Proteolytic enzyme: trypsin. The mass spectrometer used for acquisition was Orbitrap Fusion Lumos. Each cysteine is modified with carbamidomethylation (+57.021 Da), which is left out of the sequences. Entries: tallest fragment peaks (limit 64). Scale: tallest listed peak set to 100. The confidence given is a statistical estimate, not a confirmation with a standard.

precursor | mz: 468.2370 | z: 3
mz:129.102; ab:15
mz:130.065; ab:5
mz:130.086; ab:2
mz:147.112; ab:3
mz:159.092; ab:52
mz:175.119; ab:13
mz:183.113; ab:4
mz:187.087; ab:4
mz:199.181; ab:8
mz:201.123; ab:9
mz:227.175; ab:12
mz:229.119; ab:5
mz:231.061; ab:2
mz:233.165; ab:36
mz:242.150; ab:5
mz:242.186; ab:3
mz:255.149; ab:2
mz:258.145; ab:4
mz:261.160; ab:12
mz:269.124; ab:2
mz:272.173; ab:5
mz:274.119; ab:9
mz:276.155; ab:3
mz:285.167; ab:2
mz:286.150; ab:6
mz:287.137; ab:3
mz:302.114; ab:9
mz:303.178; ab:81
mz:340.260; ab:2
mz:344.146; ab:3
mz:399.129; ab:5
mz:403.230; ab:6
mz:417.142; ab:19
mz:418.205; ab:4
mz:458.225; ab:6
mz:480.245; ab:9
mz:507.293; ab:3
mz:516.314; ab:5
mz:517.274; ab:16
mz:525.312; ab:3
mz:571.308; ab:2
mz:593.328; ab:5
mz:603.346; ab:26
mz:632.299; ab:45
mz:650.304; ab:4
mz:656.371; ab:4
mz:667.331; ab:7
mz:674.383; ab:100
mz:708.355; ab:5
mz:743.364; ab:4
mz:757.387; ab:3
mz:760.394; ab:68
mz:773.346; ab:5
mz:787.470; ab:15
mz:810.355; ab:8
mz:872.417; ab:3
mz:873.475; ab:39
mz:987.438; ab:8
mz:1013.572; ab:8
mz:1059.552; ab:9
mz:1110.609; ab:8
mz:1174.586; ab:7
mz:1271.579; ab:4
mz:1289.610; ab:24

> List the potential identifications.
1. IDDWLKDVDQR (near certain)

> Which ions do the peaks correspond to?
ion	m/z
y1	175.119
y2	303.178
y3	418.205
y4	517.274
y5	632.299
y6	760.394
y7	873.475
y8	1059.552
y9	1174.586
y10	1289.610
b2	229.119
b3	344.146
y2-H2O	285.167
y2-NH3	286.150
y6-NH3	743.364
a2	201.123
int(DD)	231.061
int(LK)	242.186
int(DW-CO)	274.119
int(DW)	302.114
int(DDW)	417.142
int(KDVD)	458.225
imm. W	159.092
Probable second peptide in the scan: FLASLVER (2+), giving b2 261.160, y3 403.230, y4 516.314, y5 603.346, y6 674.383, y7 787.470